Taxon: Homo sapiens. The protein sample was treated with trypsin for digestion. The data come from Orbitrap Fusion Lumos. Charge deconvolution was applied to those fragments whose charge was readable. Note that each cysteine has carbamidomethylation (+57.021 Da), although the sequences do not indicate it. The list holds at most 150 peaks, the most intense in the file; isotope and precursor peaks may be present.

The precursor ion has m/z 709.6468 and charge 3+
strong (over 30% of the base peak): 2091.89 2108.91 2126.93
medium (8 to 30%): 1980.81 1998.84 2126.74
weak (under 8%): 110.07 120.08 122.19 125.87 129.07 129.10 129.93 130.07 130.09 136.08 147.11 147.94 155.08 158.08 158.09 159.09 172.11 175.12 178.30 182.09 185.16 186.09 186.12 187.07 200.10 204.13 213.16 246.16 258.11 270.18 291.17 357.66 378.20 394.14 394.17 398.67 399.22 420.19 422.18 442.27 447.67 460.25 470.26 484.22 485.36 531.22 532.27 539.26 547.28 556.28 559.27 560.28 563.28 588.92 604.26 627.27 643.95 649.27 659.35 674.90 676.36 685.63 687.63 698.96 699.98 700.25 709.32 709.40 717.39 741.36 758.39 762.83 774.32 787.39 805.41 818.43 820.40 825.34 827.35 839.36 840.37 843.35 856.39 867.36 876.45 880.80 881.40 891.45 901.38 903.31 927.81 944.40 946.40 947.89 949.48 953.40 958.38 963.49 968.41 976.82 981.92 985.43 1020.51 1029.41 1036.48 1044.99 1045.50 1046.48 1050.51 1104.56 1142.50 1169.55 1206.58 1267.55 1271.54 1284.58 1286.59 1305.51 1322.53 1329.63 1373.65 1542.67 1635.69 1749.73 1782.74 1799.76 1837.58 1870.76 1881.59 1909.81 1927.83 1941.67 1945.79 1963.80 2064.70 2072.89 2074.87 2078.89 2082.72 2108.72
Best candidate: QAQQERDELADEIANSSGK with a calcium ion in place of two protons (+37.947 Da) (unlocalised) (prob. 40%)
Precursor neutral mass: 2125.919 Da
Fragment annotation: 2126.93 = p | 1980.81 = b18 | 1998.84 = y18 | 1963.80 = b18-NH3 | 1909.81 = y17-H2O | 1927.83 = y17 | 1749.73 = b15 | 129.10 = y1-H2O | 1271.54 = y12 | 856.39 = b7 | 1799.76 = y16 | 204.13 = y2 | 1635.69 = b14 | 825.34 = y8-H2O | 422.18 = y8^2 | 1782.74 = y16-NH3 | 627.27 = y12-H2O^2 | 958.38 = y9 | 291.17 = y3 | 968.41 = b8-NH3 | 147.11 = y1 | 1284.58 = b11 | 676.36 = y7 | 981.92 = b18-H2O^2 | 1542.67 = y14 | 172.11 = a2 | 985.43 = b8 | 1169.55 = b10 | 130.09 = y1-NH3 | 563.28 = y6 | 1142.50 = y11 | 843.35 = y8 | 1267.55 = b11-NH3 | 1029.41 = y10 | 953.40 = b17-H2O^2 | 827.35 = y15-H2O^2 | 200.10 = b2 | 378.20 = y4 | 186.12 = y2-H2O | 839.36 = b7-NH3 | 774.32 = b13-NH3^2 | 741.36 = b6 | 762.83 = y14-H2O^2 | 484.22 = b8-H2O^2 | 182.09 = b2-H2O